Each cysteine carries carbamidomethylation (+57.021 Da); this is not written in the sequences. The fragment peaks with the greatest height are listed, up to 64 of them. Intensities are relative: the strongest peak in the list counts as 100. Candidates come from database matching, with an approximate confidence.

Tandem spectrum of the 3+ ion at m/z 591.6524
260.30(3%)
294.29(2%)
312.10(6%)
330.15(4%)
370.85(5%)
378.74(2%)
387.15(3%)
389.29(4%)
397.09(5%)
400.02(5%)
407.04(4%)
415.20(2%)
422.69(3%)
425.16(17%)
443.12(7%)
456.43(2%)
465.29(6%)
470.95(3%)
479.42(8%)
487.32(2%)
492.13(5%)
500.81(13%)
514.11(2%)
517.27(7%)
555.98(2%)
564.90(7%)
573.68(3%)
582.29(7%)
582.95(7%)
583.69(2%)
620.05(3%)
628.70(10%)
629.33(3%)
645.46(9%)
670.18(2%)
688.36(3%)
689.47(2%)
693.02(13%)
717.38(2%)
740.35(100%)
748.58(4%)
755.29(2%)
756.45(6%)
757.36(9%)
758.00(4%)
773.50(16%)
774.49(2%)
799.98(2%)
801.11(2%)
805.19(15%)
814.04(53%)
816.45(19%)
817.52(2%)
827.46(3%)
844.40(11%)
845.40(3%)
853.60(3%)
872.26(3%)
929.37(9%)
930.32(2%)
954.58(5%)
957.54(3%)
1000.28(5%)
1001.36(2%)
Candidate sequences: {"KTEQETVLAQQQEIK": "near certain, 99%"}
PTMs: none; Formula: C75H129N21O28; Calculated mass: 1771.9316 Da; Precursor error: +2.1 ppm; Bond coverage: 9 of 14; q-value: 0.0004; Source protein: Peptidoglycan DD-metalloendopeptidase family protein (FXB42_08500, A0A5D0WQ24); Residues: 184-198; Residues the ladder does not order: K1-T6
Matched peaks: y2 at 260.30 | y3 at 389.29 | y7++ at 422.69 | b8++ at 465.29 | y8++ at 479.42 | b9++ at 500.81 | y4 at 517.27 | b10++ at 564.90 | b11++ at 628.70 | y5 at 645.46 | b12++ at 693.02 | b6 at 717.38 | b13++ at 757.36 | y6 at 773.50 | y6 isotope at 774.49 | b14-H2O++ at 805.19 | b14++ at 814.04 | b7 at 816.45 | b7 isotope at 817.52 | y7 at 844.40 | y7 isotope at 845.40 | b8 at 929.37 | b8 isotope at 930.32 | y8 at 957.54

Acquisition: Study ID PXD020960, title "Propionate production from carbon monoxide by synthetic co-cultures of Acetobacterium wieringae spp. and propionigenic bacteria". The study's record names Acetobacterium wieringae and Anaerotignum neopropionicum DSM 3847. The study asks how a synthetic co-culture of the carboxydotrophic acetogen Acetobacterium wieringae strain JM and the propionigenic Anaerotignum neopropionicum converts carbon monoxide into propionate. Co-cultures grown on CO with acetate were sampled for proteomics at the acetogenic phase (day 4) and at later propionigenic phases (days 11 and 15); gel lanes were cut into slices and measured separately. The sample: strain: Acetobacterium wieringae strain JM + Anaerotignum neopropionicum DSM 3847; material: cell pellet; treatment: carbon monoxide with 20 mM acetate; medium: basal medium with 1 mM formate, 0.1 g/L yeast extract, 20 mM acetate, CO/N2/CO2 (50:30:20) headspace; time: day 4; extract: SDS lysate, in-gel trypsin digest; fraction: gel slice 2. Protease for the digest: trypsin. Precursors were fragmented using CID; instrument: LTQ Orbitrap. Fragment m/z values are accurate only to about 0.5.